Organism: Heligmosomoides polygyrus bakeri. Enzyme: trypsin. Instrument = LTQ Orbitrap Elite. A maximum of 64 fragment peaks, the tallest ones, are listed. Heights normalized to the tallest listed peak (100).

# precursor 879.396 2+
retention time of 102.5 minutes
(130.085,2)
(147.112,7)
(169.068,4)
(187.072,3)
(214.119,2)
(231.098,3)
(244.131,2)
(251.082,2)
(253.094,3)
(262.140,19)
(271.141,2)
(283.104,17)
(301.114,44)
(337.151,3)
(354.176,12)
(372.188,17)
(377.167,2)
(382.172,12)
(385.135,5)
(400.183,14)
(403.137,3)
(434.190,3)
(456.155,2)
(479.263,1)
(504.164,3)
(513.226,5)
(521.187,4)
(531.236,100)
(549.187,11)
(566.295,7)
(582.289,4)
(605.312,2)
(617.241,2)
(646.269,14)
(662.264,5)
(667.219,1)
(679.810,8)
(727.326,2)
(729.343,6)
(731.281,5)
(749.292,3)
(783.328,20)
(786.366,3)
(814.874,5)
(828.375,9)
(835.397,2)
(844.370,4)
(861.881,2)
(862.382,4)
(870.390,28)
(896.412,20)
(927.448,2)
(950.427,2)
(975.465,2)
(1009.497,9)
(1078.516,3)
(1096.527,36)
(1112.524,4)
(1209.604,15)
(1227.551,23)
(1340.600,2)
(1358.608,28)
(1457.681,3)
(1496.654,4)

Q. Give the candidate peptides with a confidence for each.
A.
  EGNVC[+45.9877]ISILHDPGDDK [0.99]

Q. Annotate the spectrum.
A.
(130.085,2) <y1-NH3>
(147.112,7) <y1>
(169.068,4) <?>
(187.072,3) <b2>
(214.119,2) <int(NV)>
(231.098,3) <?>
(244.131,2) <y2-H2O>
(251.082,2) <?>
(253.094,3) <int(HD)>
(262.140,19) <y2>
(271.141,2) <int(GNV)>
(283.104,17) <b3-H2O>
(301.114,44) <b3>
(337.151,3) <?>
(354.176,12) <?>
(372.188,17) <a4>
(377.167,2) <y3>
(382.172,12) <b4-H2O>
(385.135,5) <int(DPGD)>
(400.183,14) <b4>
(403.137,3) <?>
(434.190,3) <y4>
(456.155,2) <?>
(479.263,1) <int(ILHD)>
(504.164,3) <?>
(513.226,5) <y5-H2O>
(521.187,4) <?>
(531.236,100) <?>
(549.187,11) <?>
(566.295,7) <?>
(582.289,4) <?>
(605.312,2) <y11 2+>
(617.241,2) <?>
(646.269,14) <y6>
(662.264,5) <b6>
(667.219,1) <?>
(679.810,8) <y12 2+>
(727.326,2) <?>
(729.343,6) <y13 2+>
(731.281,5) <b7-H2O>
(749.292,3) <b7>
(783.328,20) <y7>
(786.366,3) <y14 2+>
(814.874,5) <y15 2+>
(828.375,9) <?>
(835.397,2) <?>
(844.370,4) <b8-H2O>
(861.881,2) <?>
(862.382,4) <b8>
(870.390,28) <p-H2O 2+>
(896.412,20) <y8>
(927.448,2) <?>
(950.427,2) <?>
(975.465,2) <b9>
(1009.497,9) <y9>
(1078.516,3) <y10-H2O>
(1096.527,36) <y10>
(1112.524,4) <b10>
(1209.604,15) <y11>
(1227.551,23) <b11>
(1340.600,2) <y12-H2O>
(1358.608,28) <y12>
(1457.681,3) <y13>
(1496.654,4) <b14>

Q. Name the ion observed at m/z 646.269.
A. Identity of m/z 646.269: y6 - the last 6 residues (DPGDDK), charge 1+.

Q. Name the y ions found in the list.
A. y1, y2, y3, y4, y6, y7, y8, y9, y10, y11, y12, y13, y14 and y15.

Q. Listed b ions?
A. b2, b3, b4, b6, b7, b8, b9, b10, b11 and b14.